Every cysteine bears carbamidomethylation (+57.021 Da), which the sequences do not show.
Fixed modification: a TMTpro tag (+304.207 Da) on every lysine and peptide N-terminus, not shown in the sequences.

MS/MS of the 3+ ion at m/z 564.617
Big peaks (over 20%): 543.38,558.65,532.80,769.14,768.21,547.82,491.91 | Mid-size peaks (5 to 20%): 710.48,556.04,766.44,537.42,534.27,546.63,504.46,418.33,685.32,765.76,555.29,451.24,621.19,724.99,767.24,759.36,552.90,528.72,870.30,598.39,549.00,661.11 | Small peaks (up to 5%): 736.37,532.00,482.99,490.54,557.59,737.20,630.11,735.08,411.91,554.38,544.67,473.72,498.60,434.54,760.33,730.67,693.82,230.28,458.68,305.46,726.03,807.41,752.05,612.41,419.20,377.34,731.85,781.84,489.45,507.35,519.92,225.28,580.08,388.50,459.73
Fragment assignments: 451.24 y1; 598.39 y2; 685.32 y3; 411.91 y4^2+; 491.91 y5^2+; 556.04 y6^2+; 710.48 b3; 870.30 b4; 504.46 b5^2+; 547.82 b6^2+; 558.65 p-H2O^3+
Possible sequences:
- EFECHSM[Oxidation]K (99%)
Theoretical neutral mass: 1690.8304 Da
Share of listed intensity explained: 29%
Cleavages seen: 6 of 7
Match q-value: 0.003
From protein: Thyroid receptor-interacting protein 11 (TRIP11, Q15643)
Organism: Homo sapiens
Observed mass: 1690.829 Da
Residues whose order the peaks leave open: E1-F2

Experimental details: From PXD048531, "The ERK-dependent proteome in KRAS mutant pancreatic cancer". Source organism: Homo sapiens. Sample conditions: material: cultured cells; health: pancreatic ductal adenocarcinoma (KRAS mutant); extract: total peptides (global proteome); multiplexed conditions: SCH772984 1 uM vs vehicle (DMSO), 1 h and 24 h; fraction: 15. The enzyme used for digestion was trypsin. How were the spectra acquired? On Orbitrap Fusion Lumos, using CID. The fragment scans are low resolution (about ±0.5 m/z).